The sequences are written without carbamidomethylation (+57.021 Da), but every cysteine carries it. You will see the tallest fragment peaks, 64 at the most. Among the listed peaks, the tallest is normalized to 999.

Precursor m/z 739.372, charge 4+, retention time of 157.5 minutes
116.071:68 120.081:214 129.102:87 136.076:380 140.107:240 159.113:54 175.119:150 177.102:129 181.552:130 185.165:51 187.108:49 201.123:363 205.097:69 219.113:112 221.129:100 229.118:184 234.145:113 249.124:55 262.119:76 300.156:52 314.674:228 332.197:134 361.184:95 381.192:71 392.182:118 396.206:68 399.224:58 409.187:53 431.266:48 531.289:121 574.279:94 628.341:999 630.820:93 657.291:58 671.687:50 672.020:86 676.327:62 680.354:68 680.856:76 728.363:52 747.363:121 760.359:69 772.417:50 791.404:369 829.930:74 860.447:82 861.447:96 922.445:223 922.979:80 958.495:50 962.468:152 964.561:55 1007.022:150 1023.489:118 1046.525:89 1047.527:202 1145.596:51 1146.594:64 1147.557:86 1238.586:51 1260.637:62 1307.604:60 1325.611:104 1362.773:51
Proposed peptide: GFGFVTFADPASVDK(prop)VLGQPHHELDSK
Match confidence: 90%
Intensity explained: 27% | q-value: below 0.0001 | From protein: RNA-binding protein Musashi homolog 2 (MSI2, Q96DH6) | Species: Homo sapiens | Neutral mass: 2953.459 Da
Identified fragments: immonium F (120.081) | y1-H2O (129.102) | a2 (177.102) | b2 (205.097) | y2 (234.145) | b3 (262.119) | a4 (381.192) | VDK(prop) internal (399.224) | b4 (409.187) | y10(2+) (574.279) | y11(2+) (630.820) | y18(3+) (671.687) | y18(3+) isotope (672.020) | y12(2+) (680.354) | y12(2+) isotope (680.856) | y6 (728.363) | y13(2+) (772.417) | y14(2+) (829.930) | y16(2+) (922.979) | y17(2+) (958.495) | y8 (962.468) | y18(2+) (1007.022) | y10 (1147.557) | y11 (1260.637)

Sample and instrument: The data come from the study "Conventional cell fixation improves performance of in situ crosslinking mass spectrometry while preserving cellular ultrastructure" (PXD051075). Species in the dataset: Escherichia coli and Homo sapiens. Sample conditions: strain: A549; material: cells; treatment: 4% formaldehyde fixation; dose: 1 mM labeling reagent; time: 30 min labeling; medium: Ham's F-12K with 10% FBS. The enzyme used for digestion was trypsin. Mass spectrometer: Orbitrap Eclipse. Fragmentation method: HCD.